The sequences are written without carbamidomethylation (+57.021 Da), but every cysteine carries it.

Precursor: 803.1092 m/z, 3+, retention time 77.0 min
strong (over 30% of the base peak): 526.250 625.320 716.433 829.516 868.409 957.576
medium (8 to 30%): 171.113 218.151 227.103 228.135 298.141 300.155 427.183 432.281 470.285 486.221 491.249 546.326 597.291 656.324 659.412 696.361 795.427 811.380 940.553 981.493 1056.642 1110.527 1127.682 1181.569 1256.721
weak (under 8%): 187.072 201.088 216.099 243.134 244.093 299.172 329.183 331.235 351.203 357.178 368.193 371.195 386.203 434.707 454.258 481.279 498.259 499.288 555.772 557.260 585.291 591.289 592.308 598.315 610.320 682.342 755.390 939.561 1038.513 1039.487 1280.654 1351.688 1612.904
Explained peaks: {"716.433": "y7", "829.516": "y8", "957.576": "y9", "625.320": "internal PEAEVV", "526.250": "internal PEAEV", "940.553": "y9-NH3", "427.183": "internal PEAE", "1056.642": "y10", "298.141": "internal PEA", "546.326": "y5", "696.361": "b7", "227.103": "internal PE", "981.493": "b10", "300.155": "internal AEV", "1127.682": "y11", "171.113": "b2", "659.412": "y6", "218.151": "y2", "597.291": "b6", "795.427": "b8", "470.285": "y9-H2O^2", "228.135": "internal VQ", "432.281": "y4", "1256.721": "y12", "386.203": "internal GINT", "371.195": "internal GLEA", "329.183": "internal INT", "299.172": "internal AVQ", "939.561": "y9-H2O", "331.235": "y3", "244.093": "internal GEG", "1612.904": "y16", "201.088": "internal EA", "1351.688": "b14", "216.099": "internal NT", "1038.513": "b11", "187.072": "internal GE", "357.178": "internal GEGL", "243.134": "internal LE"}
Leading candidate: AVPEAEVVGEGLEAVQLGINTLAK
Chance of being right: 98%
Runners-up: -
Chemical formula: C106H179N27O36
Backbone bonds with an ion: 17 of 23
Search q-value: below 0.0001
From protein: Chromosome 2, complete genome (FG04010.1, I1S660)

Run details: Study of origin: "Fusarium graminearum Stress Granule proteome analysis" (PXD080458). The sample was obtained from Fusarium graminearum. Sample conditions: extract: stress granule-enriched fraction. The sample was digested using trypsin. The data come from Q Exactive.